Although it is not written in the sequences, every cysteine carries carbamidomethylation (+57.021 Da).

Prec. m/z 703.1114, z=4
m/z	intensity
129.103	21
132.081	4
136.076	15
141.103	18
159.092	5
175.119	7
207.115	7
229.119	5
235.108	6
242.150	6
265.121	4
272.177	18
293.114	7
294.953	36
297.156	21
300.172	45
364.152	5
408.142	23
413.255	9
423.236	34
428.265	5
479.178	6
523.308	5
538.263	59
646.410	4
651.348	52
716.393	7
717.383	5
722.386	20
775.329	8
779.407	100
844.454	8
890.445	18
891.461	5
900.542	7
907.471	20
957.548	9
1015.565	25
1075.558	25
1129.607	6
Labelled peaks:
175.119 → y1+
423.236 → y3+
538.263 → y4+
651.348 → y5+
722.386 → y6+
779.407 → y7+
907.471 → y8+
1075.558 → y10+
300.172 → b2+
413.255 → b3+
900.542 → b7+
1015.565 → b8+
890.445 → y8-NH3+
272.177 → a2+
207.115 → int. AY-CO
229.119 → int. DL
235.108 → int. AY
242.150 → int. LQ
265.121 → int. YE-CO
293.114 → int. YE
297.156 → int. PAQ
364.152 → int. AYE
408.142 → int. YED
428.265 → int. WLK
479.178 → int. AYED
136.076 → imm. Y
159.092 → imm. W
Candidate sequences: {"LWLKPYVDLQAYEDPAQGALDFTR": "99%"}
Modified residues: none
Elemental formula: C131H193N31O38
Share of listed intensity explained: 80%
Source protein: Ephrin type-A receptor 1 (EPHA1, P21709)
Precursor neutral mass: 2808.416 Da
Order taken from the database: L1-W2, K4-V7, L9-D14, P15-A16, F22-T23

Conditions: Sample from Homo sapiens. The peptides come from proteins digested with trypsin. Fragmentation used: HCD.